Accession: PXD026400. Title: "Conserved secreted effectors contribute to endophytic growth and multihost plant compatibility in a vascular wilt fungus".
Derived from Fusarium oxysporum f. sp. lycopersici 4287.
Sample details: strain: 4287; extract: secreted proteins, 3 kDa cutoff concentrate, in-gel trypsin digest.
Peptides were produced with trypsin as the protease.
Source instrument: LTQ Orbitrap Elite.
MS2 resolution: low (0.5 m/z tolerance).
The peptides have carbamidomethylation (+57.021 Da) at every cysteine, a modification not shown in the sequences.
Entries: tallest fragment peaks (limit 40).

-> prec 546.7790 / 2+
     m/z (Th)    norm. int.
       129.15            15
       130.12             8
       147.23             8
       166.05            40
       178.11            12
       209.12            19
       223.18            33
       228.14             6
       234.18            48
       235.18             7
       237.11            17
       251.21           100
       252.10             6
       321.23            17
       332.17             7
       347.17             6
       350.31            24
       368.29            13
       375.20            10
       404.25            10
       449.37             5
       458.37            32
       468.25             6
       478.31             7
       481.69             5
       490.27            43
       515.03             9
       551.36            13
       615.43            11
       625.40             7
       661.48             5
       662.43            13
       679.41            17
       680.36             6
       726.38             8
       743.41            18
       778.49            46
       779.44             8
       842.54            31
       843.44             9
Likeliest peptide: LHVQFM[+15.9949]SSK
Match confidence: 99%
Formula: C48H77N13O14S
Matched intensity: 55%
From protein: glucan endo-1,6-beta-glucosidase (FOXG_02921, A0A0J9UID5)
Protein's organism: Fusarium oxysporum
Precursor neutral mass: 1091.543 Da
Residues whose order the peaks leave open: none
Peak labels: 251.21 is b2, 234.18 is y2, 490.27 is y8++, 223.18 is a2, 842.54 is y7, 350.31 is b3, 743.41 is y6, 321.23 is y3, 129.15 is y1-H2O, 615.43 is y5, 843.44 is y7 M+1, 147.23 is y1, 726.38 is y6-NH3, 625.40 is b5, 332.17 is b3-H2O, 478.31 is b4, 468.25 is y4